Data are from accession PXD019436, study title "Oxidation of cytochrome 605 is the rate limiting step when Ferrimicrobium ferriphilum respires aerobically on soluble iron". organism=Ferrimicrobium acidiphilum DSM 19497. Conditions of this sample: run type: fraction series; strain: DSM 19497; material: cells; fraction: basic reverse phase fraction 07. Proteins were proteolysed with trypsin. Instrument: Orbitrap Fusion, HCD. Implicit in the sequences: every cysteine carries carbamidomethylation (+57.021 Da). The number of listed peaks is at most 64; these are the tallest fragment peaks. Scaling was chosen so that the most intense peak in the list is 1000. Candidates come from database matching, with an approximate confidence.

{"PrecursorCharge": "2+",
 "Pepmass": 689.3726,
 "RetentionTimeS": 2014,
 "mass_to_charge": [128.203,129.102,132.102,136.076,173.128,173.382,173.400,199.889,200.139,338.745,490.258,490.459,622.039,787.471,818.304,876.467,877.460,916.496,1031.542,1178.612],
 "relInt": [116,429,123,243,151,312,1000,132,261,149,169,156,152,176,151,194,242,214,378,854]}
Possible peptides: {"AKFDETVELAVR": "strong, 90%"}
PTMs: none | Molecular formula: C61H100N16O20 | Calculated monoisotopic mass: 1376.7300 Da | Precursor mass error: +0.5 ppm | Backbone bonds with an ion: 3 of 11 | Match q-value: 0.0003 | Species: Ferrimicrobium acidiphilum | Precursor neutral mass: 1376.731 Da | Stretches of unproven order: A1-K2, D4-E5, T6-R12
Annotation:
- b2, 200.139
- y7, 787.471
- y9, 1031.542
- y10, 1178.612